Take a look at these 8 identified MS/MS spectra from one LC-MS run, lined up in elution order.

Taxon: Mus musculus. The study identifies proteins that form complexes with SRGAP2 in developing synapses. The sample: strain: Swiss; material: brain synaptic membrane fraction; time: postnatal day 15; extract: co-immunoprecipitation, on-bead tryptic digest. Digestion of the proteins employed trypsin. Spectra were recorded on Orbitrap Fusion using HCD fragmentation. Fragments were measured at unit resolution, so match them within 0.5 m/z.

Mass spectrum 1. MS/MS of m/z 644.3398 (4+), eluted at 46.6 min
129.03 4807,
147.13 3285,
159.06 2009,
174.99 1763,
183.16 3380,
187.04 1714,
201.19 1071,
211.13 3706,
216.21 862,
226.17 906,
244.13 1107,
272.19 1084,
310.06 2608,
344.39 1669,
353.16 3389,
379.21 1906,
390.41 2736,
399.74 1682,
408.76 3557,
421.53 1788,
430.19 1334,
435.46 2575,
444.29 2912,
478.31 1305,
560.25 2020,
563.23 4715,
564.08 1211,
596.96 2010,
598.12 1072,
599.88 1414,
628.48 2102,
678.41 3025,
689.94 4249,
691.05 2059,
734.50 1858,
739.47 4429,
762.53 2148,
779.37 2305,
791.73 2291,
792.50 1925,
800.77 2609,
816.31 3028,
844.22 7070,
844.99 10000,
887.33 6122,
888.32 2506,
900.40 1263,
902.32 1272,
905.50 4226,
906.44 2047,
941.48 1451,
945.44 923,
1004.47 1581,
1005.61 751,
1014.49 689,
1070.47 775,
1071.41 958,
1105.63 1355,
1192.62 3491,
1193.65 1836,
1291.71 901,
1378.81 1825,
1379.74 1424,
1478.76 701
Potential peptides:
#1 SSDNRQQAPLVSVSTVSEEVSKVK	secure
Calculated monoisotopic mass: 2573.3297 Da | Error: +0.2 ppm | Precursor neutral mass: 2573.330 Da | Order not shown by the fragments: N4-R5, P9-L10, S17-V23
Labelled peaks:
129.03 4807 y1-H2O,
147.13 3285 y1,
159.06 2009 ?,
174.99 1763 b2,
183.16 3380 ?,
187.04 1714 ?,
201.19 1071 ?,
211.13 3706 ?,
216.21 862 ?,
226.17 906 ?,
244.13 1107 ?,
272.19 1084 ?,
310.06 2608 ?,
344.39 1669 ?,
353.16 3389 ?,
379.21 1906 ?,
390.41 2736 ?,
399.74 1682 ?,
408.76 3557 b7++,
421.53 1788 ?,
430.19 1334 ?,
435.46 2575 ?,
444.29 2912 y4-NH3 or b8++,
478.31 1305 ?,
560.25 2020 b5,
563.23 4715 y16+++,
564.08 1211 ?,
596.96 2010 y11++,
598.12 1072 ?,
599.88 1414 ?,
628.48 2102 ?,
678.41 3025 ?,
689.94 4249 y13++,
691.05 2059 ?,
734.50 1858 ?,
739.47 4429 y14++,
762.53 2148 y21+++,
779.37 2305 ?,
791.73 2291 ?,
792.50 1925 ?,
800.77 2609 y22+++,
816.31 3028 b7,
844.22 7070 y16++,
844.99 10000 ?,
887.33 6122 b8,
888.32 2506 b8 13C,
900.40 1263 ?,
902.32 1272 ?,
905.50 4226 y8,
906.44 2047 y8 13C,
941.48 1451 ?,
945.44 923 ?,
1004.47 1581 y9,
1005.61 751 y9 13C,
1014.49 689 ?,
1070.47 775 ?,
1071.41 958 ?,
1105.63 1355 y10,
1192.62 3491 y11,
1193.65 1836 y11 13C,
1291.71 901 y12,
1378.81 1825 y13,
1379.74 1424 y13 13C,
1478.76 701 ?

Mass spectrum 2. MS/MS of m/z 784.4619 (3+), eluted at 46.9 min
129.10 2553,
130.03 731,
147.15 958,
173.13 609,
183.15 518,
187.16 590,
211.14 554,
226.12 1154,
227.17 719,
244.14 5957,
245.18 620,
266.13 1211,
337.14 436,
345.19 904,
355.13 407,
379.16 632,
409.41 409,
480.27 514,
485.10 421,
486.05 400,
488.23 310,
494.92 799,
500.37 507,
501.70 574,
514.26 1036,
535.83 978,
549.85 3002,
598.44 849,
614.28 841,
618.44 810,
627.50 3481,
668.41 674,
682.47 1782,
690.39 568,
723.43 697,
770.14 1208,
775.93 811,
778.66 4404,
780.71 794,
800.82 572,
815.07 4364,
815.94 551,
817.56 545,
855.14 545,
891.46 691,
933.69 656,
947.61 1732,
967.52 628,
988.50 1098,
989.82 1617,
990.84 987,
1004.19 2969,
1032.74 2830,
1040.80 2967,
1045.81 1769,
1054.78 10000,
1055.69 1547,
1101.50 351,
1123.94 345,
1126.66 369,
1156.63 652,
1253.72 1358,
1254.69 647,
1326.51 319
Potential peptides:
#1 RRAPAPPAPLAPPAPPAPPALTPK	probable
Calculated monoisotopic mass: 2350.3638 Da | Error: +0.0 ppm | Precursor neutral mass: 2350.364 Da | Order not shown by the fragments: R1-A8, P9-A11, P13-A14, P16-A17, P18-A20
Labelled peaks:
129.10 2553 a1 or y1-H2O,
130.03 731 ?,
147.15 958 y1,
173.13 609 y3++,
183.15 518 ?,
187.16 590 ?,
211.14 554 ?,
226.12 1154 y2-H2O,
227.17 719 ?,
244.14 5957 y2,
245.18 620 ?,
266.13 1211 ?,
337.14 436 ?,
345.19 904 y3,
355.13 407 ?,
379.16 632 ?,
409.41 409 b8++,
480.27 514 ?,
485.10 421 ?,
486.05 400 ?,
488.23 310 ?,
494.92 799 y10++,
500.37 507 ?,
501.70 574 ?,
514.26 1036 ?,
535.83 978 ?,
549.85 3002 b11++,
598.44 849 b12++,
614.28 841 ?,
618.44 810 y13-H2O++,
627.50 3481 y13++,
668.41 674 ?,
682.47 1782 b14++,
690.39 568 ?,
723.43 697 y7,
770.14 1208 ?,
775.93 811 ?,
778.66 4404 precursor-H2O+++,
780.71 794 ?,
800.82 572 ?,
815.07 4364 b17++,
815.94 551 ?,
817.56 545 b8,
855.14 545 ?,
891.46 691 y9,
933.69 656 ?,
947.61 1732 b20++,
967.52 628 ?,
988.50 1098 y10,
989.82 1617 ?,
990.84 987 ?,
1004.19 2969 b21++,
1032.74 2830 ?,
1040.80 2967 ?,
1045.81 1769 b22-H2O++,
1054.78 10000 b22++,
1055.69 1547 ?,
1101.50 351 ?,
1123.94 345 ?,
1126.66 369 ?,
1156.63 652 y12,
1253.72 1358 y13,
1254.69 647 y13 13C,
1326.51 319 ?

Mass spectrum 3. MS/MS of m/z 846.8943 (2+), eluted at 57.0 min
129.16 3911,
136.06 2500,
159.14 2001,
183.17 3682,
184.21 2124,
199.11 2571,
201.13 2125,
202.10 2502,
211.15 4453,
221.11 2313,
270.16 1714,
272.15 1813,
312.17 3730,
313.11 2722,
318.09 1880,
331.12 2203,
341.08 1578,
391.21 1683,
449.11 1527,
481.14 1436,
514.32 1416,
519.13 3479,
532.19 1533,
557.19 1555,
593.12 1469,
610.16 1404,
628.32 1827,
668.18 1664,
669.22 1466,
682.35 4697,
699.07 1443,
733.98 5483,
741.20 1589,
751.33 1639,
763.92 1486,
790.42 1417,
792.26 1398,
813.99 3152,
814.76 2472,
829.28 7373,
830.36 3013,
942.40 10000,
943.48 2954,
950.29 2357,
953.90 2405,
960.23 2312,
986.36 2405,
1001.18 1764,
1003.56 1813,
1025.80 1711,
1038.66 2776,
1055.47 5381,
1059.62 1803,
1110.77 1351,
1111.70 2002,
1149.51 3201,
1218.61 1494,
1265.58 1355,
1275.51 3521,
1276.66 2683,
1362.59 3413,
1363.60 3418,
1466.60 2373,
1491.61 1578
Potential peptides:
#1 NSESGYILFYQSRE	secure
Calculated monoisotopic mass: 1691.7791 Da | Error: -3.0 ppm | Precursor neutral mass: 1691.774 Da | Order not shown by the fragments: N1-S2, S12-E14
Labelled peaks:
129.16 3911 ?,
136.06 2500 Imm-Y,
159.14 2001 ?,
183.17 3682 ?,
184.21 2124 ?,
199.11 2571 ?,
201.13 2125 ?,
202.10 2502 b2,
211.15 4453 ?,
221.11 2313 ?,
270.16 1714 ?,
272.15 1813 ?,
312.17 3730 ?,
313.11 2722 ?,
318.09 1880 ?,
331.12 2203 b3,
341.08 1578 ?,
391.21 1683 y3,
449.11 1527 ?,
481.14 1436 ?,
514.32 1416 ?,
519.13 3479 y4,
532.19 1533 ?,
557.19 1555 ?,
593.12 1469 ?,
610.16 1404 a6,
628.32 1827 ?,
668.18 1664 ?,
669.22 1466 ?,
682.35 4697 y5,
699.07 1443 ?,
733.98 5483 ?,
741.20 1589 ?,
751.33 1639 b7,
763.92 1486 ?,
790.42 1417 ?,
792.26 1398 ?,
813.99 3152 ?,
814.76 2472 ?,
829.28 7373 y6,
830.36 3013 y6 13C,
942.40 10000 y7,
943.48 2954 y7 13C,
950.29 2357 ?,
953.90 2405 ?,
960.23 2312 ?,
986.36 2405 ?,
1001.18 1764 ?,
1003.56 1813 ?,
1025.80 1711 ?,
1038.66 2776 ?,
1055.47 5381 y8,
1059.62 1803 ?,
1110.77 1351 ?,
1111.70 2002 ?,
1149.51 3201 ?,
1218.61 1494 y9,
1265.58 1355 ?,
1275.51 3521 y10,
1276.66 2683 y10 13C,
1362.59 3413 y11,
1363.60 3418 y11 13C,
1466.60 2373 ?,
1491.61 1578 y12

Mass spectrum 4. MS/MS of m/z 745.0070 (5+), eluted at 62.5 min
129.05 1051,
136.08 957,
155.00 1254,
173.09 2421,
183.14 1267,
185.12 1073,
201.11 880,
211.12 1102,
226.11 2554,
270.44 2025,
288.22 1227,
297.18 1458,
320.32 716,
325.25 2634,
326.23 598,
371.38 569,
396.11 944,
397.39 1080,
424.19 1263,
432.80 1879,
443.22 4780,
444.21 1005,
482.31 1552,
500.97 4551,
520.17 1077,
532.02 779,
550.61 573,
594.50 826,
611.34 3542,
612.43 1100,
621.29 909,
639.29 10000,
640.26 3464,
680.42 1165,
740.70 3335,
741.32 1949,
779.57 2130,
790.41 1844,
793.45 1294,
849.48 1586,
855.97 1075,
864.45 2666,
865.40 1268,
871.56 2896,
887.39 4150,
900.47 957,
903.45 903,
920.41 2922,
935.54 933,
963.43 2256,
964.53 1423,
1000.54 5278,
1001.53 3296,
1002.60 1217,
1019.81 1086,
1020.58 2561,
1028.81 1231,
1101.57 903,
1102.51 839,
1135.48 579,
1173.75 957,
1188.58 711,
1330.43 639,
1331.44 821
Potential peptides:
#1 RASAGPVPGAVVIAEGLHPSLPSPTGNSTPLGTSKEIR	secure
Calculated monoisotopic mass: 3719.9959 Da | Error: +0.7 ppm | Precursor neutral mass: 3719.999 Da | Order not shown by the fragments: R1-G5, P6-V7, P8-G9, A14-E15, G16-L21, P22-S23, P24-N27, G32-E36, I37-R38
Labelled peaks:
129.05 1051 a1,
136.08 957 ?,
155.00 1254 ?,
173.09 2421 ?,
183.14 1267 ?,
185.12 1073 ?,
201.11 880 ?,
211.12 1102 b2-NH3,
226.11 2554 ?,
270.44 2025 ?,
288.22 1227 y2,
297.18 1458 b3-H2O,
320.32 716 b7++,
325.25 2634 ?,
326.23 598 ?,
371.38 569 ?,
396.11 944 ?,
397.39 1080 b9++,
424.19 1263 ?,
432.80 1879 b10++,
443.22 4780 b5,
444.21 1005 b5 13C,
482.31 1552 b11++,
500.97 4551 y9++,
520.17 1077 ?,
532.02 779 b12++,
550.61 573 ?,
594.50 826 ?,
611.34 3542 a7,
612.43 1100 ?,
621.29 909 b7-H2O,
639.29 10000 b7,
640.26 3464 b7 13C,
680.42 1165 y13++ or y20+++,
740.70 3335 ?,
741.32 1949 ?,
779.57 2130 y15++,
790.41 1844 y7,
793.45 1294 b9,
849.48 1586 y25+++,
855.97 1075 ?,
864.45 2666 b10,
865.40 1268 b10 13C,
871.56 2896 y17++,
887.39 4150 y26+++,
900.47 957 ?,
903.45 903 y8,
920.41 2922 y27+++,
935.54 933 a11,
963.43 2256 b11,
964.53 1423 b11 13C,
1000.54 5278 y9,
1001.53 3296 y9 13C,
1002.60 1217 ?,
1019.81 1086 ?,
1020.58 2561 ?,
1028.81 1231 ?,
1101.57 903 y10,
1102.51 839 ?,
1135.48 579 ?,
1173.75 957 y23++,
1188.58 711 y11,
1330.43 639 y26++,
1331.44 821 ?

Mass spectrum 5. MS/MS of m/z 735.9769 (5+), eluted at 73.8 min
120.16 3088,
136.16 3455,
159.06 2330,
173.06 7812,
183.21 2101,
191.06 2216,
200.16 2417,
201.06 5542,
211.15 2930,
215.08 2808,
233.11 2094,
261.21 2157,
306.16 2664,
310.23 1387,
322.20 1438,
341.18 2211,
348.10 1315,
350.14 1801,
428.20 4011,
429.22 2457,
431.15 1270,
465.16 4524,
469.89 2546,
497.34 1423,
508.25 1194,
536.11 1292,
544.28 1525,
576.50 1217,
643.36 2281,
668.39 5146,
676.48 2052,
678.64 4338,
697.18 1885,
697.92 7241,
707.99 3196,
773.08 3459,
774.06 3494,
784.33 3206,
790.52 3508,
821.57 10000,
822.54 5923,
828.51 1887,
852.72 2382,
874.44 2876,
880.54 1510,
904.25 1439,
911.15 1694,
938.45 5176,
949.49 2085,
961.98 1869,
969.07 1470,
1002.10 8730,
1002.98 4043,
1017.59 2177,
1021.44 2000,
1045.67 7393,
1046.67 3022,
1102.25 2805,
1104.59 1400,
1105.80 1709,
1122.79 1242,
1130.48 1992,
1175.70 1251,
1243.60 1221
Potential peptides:
#1 TVVDESENFFSAFLSPSDAHTIQKSPVVSKPPSK	probable
Calculated monoisotopic mass: 3674.8468 Da | Error: +0.4 ppm | Precursor neutral mass: 3674.848 Da | Order not shown by the fragments: T1-V2, V3-E5, S6-N8, F10-A12, P16-D18, A19-S25, P26-V28, S29-K30, P31-K34
Labelled peaks:
120.16 3088 Imm-F,
136.16 3455 ?,
159.06 2330 ?,
173.06 7812 a2,
183.21 2101 b2-H2O,
191.06 2216 ?,
200.16 2417 ?,
201.06 5542 b2,
211.15 2930 ?,
215.08 2808 ?,
233.11 2094 ?,
261.21 2157 ?,
306.16 2664 ?,
310.23 1387 ?,
322.20 1438 y6++,
341.18 2211 ?,
348.10 1315 ?,
350.14 1801 ?,
428.20 4011 y4,
429.22 2457 ?,
431.15 1270 ?,
465.16 4524 ?,
469.89 2546 y9++,
497.34 1423 ?,
508.25 1194 ?,
536.11 1292 ?,
544.28 1525 b5,
576.50 1217 ?,
643.36 2281 y6,
668.39 5146 y19+++,
676.48 2052 ?,
678.64 4338 ?,
697.18 1885 ?,
697.92 7241 ?,
707.99 3196 ?,
773.08 3459 ?,
774.06 3494 ?,
784.33 3206 y22+++,
790.52 3508 ?,
821.57 10000 ?,
822.54 5923 ?,
828.51 1887 ?,
852.72 2382 y16++,
874.44 2876 b8,
880.54 1510 ?,
904.25 1439 ?,
911.15 1694 ?,
938.45 5176 y9,
949.49 2085 ?,
961.98 1869 ?,
969.07 1470 ?,
1002.10 8730 y19++,
1002.98 4043 ?,
1017.59 2177 ?,
1021.44 2000 b9,
1045.67 7393 y20++,
1046.67 3022 ?,
1102.25 2805 y21++,
1104.59 1400 ?,
1105.80 1709 ?,
1122.79 1242 ?,
1130.48 1992 ?,
1175.70 1251 y22++,
1243.60 1221 ?

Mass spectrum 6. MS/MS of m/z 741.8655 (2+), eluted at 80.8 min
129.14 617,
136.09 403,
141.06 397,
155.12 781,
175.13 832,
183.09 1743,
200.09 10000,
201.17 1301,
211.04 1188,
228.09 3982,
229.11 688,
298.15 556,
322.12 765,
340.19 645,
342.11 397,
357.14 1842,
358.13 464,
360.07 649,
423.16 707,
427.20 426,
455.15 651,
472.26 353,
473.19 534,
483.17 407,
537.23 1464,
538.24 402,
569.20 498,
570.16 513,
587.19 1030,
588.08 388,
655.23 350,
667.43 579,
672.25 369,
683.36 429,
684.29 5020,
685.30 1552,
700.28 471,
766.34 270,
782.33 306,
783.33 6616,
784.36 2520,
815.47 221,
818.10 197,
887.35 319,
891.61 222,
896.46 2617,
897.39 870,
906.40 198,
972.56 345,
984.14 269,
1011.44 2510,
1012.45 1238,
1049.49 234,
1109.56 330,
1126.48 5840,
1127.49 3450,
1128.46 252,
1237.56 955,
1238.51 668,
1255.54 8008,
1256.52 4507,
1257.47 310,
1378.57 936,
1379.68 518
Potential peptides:
#1 NLEDDIVFNTFR	secure
Calculated monoisotopic mass: 1481.7151 Da | Error: +0.9 ppm | Precursor neutral mass: 1481.716 Da | Order not shown by the fragments: N1-L2
Labelled peaks:
129.14 617 ?,
136.09 403 ?,
141.06 397 ?,
155.12 781 ?,
175.13 832 y1,
183.09 1743 ?,
200.09 10000 a2,
201.17 1301 ?,
211.04 1188 b2-NH3,
228.09 3982 b2,
229.11 688 ?,
298.15 556 ?,
322.12 765 y2,
340.19 645 b3-NH3,
342.11 397 ?,
357.14 1842 b3,
358.13 464 b3 13C,
360.07 649 ?,
423.16 707 y3,
427.20 426 ?,
455.15 651 b4-NH3,
472.26 353 b4,
473.19 534 ?,
483.17 407 ?,
537.23 1464 y4,
538.24 402 y4 13C,
569.20 498 b5-H2O,
570.16 513 b5-NH3,
587.19 1030 b5,
588.08 388 b5 13C,
655.23 350 ?,
667.43 579 ?,
672.25 369 a6,
683.36 429 b6-NH3,
684.29 5020 y5,
685.30 1552 y5 13C,
700.28 471 b6,
766.34 270 y6-NH3,
782.33 306 b7-NH3,
783.33 6616 y6,
784.36 2520 y6 13C,
815.47 221 ?,
818.10 197 ?,
887.35 319 ?,
891.61 222 ?,
896.46 2617 y7,
897.39 870 y7 13C,
906.40 198 ?,
972.56 345 ?,
984.14 269 ?,
1011.44 2510 y8,
1012.45 1238 y8 13C,
1049.49 234 ?,
1109.56 330 y9-NH3,
1126.48 5840 y9,
1127.49 3450 y9 13C,
1128.46 252 ?,
1237.56 955 y10-H2O,
1238.51 668 ?,
1255.54 8008 y10,
1256.52 4507 y10 13C,
1257.47 310 ?,
1378.57 936 ?,
1379.68 518 ?

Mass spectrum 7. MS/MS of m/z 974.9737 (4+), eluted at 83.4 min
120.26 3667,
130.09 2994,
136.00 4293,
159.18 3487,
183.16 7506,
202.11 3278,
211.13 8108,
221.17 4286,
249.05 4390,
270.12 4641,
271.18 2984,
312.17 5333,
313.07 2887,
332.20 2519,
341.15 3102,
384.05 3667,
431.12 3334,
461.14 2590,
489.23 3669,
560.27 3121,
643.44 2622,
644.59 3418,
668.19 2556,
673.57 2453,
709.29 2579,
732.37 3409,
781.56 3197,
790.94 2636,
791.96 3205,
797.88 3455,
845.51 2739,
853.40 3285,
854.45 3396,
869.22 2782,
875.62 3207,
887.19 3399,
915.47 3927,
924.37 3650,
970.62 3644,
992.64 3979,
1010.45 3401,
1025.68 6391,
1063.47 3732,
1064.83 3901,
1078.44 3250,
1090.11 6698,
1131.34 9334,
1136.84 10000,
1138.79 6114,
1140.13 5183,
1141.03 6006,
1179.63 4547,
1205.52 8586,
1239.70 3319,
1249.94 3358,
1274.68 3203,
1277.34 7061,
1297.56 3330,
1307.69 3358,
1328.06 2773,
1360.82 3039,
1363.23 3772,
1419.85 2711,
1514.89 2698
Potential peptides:
#1 NSSLSPGLNTSNGDGSETETTSAILASVKEQELQFER	probable
Calculated monoisotopic mass: 3895.8559 Da | Error: +2.5 ppm | Precursor neutral mass: 3895.866 Da | Order not shown by the fragments: N1-S2, S3-S5, P6-G7, L8-S11, G13-D14, G15-S16, T20-A23, I24-K29, E30-R37
Labelled peaks:
120.26 3667 Imm-F,
130.09 2994 ?,
136.00 4293 ?,
159.18 3487 ?,
183.16 7506 ?,
202.11 3278 b2,
211.13 8108 ?,
221.17 4286 ?,
249.05 4390 ?,
270.12 4641 ?,
271.18 2984 ?,
312.17 5333 ?,
313.07 2887 ?,
332.20 2519 ?,
341.15 3102 ?,
384.05 3667 ?,
431.12 3334 ?,
461.14 2590 a5,
489.23 3669 b5,
560.27 3121 ?,
643.44 2622 b7,
644.59 3418 ?,
668.19 2556 ?,
673.57 2453 ?,
709.29 2579 ?,
732.37 3409 ?,
781.56 3197 ?,
790.94 2636 ?,
791.96 3205 ?,
797.88 3455 ?,
845.51 2739 y14++,
853.40 3285 ?,
854.45 3396 ?,
869.22 2782 ?,
875.62 3207 ?,
887.19 3399 ?,
915.47 3927 b19-H2O++,
924.37 3650 b19++,
970.62 3644 precursor-H2O++++,
992.64 3979 ?,
1010.45 3401 ?,
1025.68 6391 y18++ or b21++,
1063.47 3732 ?,
1064.83 3901 ?,
1078.44 3250 y8,
1090.11 6698 y19++,
1131.34 9334 ?,
1136.84 10000 ?,
1138.79 6114 ?,
1140.13 5183 ?,
1141.03 6006 y20++,
1179.63 4547 ?,
1205.52 8586 y21++,
1239.70 3319 ?,
1249.94 3358 ?,
1274.68 3203 ?,
1277.34 7061 y23++,
1297.56 3330 ?,
1307.69 3358 ?,
1328.06 2773 ?,
1360.82 3039 ?,
1363.23 3772 y25++,
1419.85 2711 y26++,
1514.89 2698 ?

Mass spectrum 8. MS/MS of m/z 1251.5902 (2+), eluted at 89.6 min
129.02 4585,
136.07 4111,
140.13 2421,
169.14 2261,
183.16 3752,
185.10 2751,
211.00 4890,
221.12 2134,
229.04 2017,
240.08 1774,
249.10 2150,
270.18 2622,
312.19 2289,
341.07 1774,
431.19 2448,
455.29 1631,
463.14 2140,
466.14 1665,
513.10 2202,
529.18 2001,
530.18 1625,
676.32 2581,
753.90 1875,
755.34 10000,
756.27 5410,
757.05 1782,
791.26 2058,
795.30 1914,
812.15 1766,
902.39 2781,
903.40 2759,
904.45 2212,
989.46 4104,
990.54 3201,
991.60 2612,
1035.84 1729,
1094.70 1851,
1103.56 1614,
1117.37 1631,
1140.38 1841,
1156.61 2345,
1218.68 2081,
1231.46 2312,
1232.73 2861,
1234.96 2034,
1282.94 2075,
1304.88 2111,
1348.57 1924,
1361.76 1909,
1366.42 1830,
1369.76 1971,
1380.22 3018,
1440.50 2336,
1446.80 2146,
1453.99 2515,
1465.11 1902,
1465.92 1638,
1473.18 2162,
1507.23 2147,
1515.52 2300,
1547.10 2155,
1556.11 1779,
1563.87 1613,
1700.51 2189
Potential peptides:
#1 ALYDYEGQTDDELSFPEGAIIR	probable
Calculated monoisotopic mass: 2501.1598 Da | Error: +2.4 ppm | Precursor neutral mass: 2501.166 Da | Order not shown by the fragments: A1-L2, Y3-D4, Y5-G7, Q8-D11, E12-L13, P16-E17, G18-R22
Labelled peaks:
129.02 4585 ?,
136.07 4111 Imm-Y,
140.13 2421 ?,
169.14 2261 ?,
183.16 3752 ?,
185.10 2751 b2,
211.00 4890 ?,
221.12 2134 ?,
229.04 2017 ?,
240.08 1774 ?,
249.10 2150 ?,
270.18 2622 y2-H2O,
312.19 2289 ?,
341.07 1774 ?,
431.19 2448 ?,
455.29 1631 y4-NH3,
463.14 2140 b4,
466.14 1665 ?,
513.10 2202 ?,
529.18 2001 y5,
530.18 1625 ?,
676.32 2581 ?,
753.90 1875 ?,
755.34 10000 y7,
756.27 5410 y7 13C,
757.05 1782 ?,
791.26 2058 ?,
795.30 1914 ?,
812.15 1766 b7,
902.39 2781 y8,
903.40 2759 ?,
904.45 2212 ?,
989.46 4104 y9,
990.54 3201 y9 13C,
991.60 2612 ?,
1035.84 1729 ?,
1094.70 1851 ?,
1103.56 1614 ?,
1117.37 1631 ?,
1140.38 1841 ?,
1156.61 2345 ?,
1218.68 2081 ?,
1231.46 2312 y11,
1232.73 2861 ?,
1234.96 2034 ?,
1282.94 2075 ?,
1304.88 2111 ?,
1348.57 1924 ?,
1361.76 1909 ?,
1366.42 1830 ?,
1369.76 1971 ?,
1380.22 3018 ?,
1440.50 2336 ?,
1446.80 2146 ?,
1453.99 2515 ?,
1465.11 1902 ?,
1465.92 1638 ?,
1473.18 2162 ?,
1507.23 2147 ?,
1515.52 2300 ?,
1547.10 2155 ?,
1556.11 1779 ?,
1563.87 1613 ?,
1700.51 2189 ?